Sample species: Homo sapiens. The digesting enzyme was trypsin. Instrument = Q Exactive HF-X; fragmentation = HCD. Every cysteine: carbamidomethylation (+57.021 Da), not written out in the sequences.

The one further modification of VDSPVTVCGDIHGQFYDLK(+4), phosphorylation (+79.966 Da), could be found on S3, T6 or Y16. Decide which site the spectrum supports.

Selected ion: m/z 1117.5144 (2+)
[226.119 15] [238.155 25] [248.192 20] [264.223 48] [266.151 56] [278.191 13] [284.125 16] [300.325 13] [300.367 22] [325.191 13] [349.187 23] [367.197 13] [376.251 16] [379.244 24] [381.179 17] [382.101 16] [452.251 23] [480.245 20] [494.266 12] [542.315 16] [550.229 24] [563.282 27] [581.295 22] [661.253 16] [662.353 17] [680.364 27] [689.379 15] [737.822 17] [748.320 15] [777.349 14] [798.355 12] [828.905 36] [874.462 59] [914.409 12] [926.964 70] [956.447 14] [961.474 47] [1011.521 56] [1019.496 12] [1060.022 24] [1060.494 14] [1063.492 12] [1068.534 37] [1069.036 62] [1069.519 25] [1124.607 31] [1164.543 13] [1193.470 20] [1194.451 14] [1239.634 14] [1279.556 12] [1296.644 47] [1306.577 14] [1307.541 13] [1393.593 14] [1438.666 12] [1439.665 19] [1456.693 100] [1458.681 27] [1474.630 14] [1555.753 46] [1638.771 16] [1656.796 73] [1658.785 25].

The site is S3, that is, VDS(ph)PVTVCGDIHGQFYDLK(+4). What is seen for y14++ at 828.905, y16++ at 926.964 and y14 at 1656.796 fits S3 and does not fit T6. Compatible with y16++ at 926.964, y12 at 1456.693 and y14 at 1656.796: S3. Not compatible: Y16.

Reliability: almost certain
Peak identities: 264.223 = y2, 284.125 = b3-H3PO4, 381.179 = b4-H3PO4, 382.101 = b3, 480.245 = b5-H3PO4, 542.315 = y4, 581.295 = b6-H3PO4, 661.253 = b6-H2O, 680.364 = b7-H3PO4, 689.379 = y5, 828.905 = y14++, 874.462 = y7, 926.964 = y16++, 961.474 = y17-H3PO4++, 1011.521 = y8, 1068.534 = precursor-H3PO4++, 1069.036 = precursor-H3PO4++ M+1, 1124.607 = y9, 1239.634 = y10, 1296.644 = y11, 1438.666 = y12-H2O, 1439.665 = y12-NH3, 1456.693 = y12, 1555.753 = y13, 1656.796 = y14